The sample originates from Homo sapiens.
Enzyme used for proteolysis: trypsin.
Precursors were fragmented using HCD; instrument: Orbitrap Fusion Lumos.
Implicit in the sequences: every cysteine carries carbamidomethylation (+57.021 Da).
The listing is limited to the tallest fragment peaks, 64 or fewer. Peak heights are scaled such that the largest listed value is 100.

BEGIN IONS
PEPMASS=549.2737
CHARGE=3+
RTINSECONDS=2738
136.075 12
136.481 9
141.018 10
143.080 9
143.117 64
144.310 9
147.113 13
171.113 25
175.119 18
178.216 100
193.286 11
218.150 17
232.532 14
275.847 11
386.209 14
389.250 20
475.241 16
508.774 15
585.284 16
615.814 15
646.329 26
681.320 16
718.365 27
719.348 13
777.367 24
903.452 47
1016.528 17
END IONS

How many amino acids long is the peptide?
The peptide is 14 residues long.

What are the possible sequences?
GLNTDELGQK[GG]EEAK - 99%

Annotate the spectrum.
143.117 → a2
147.113 → y1
171.113 → b2
218.150 → y2
386.209 → b4
508.774 → y8²⁺
681.320 → y11²⁺
718.365 → y5
903.452 → y7
1016.528 → y8

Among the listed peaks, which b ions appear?
b2 and b4.

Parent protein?
Spartin (SPART, Q8N0X7), residues 30 to 43.

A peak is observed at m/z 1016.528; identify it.
That's y8 at m/z 1016.528, in other words the last 8 residues (LGQKEEAK), charge 1+.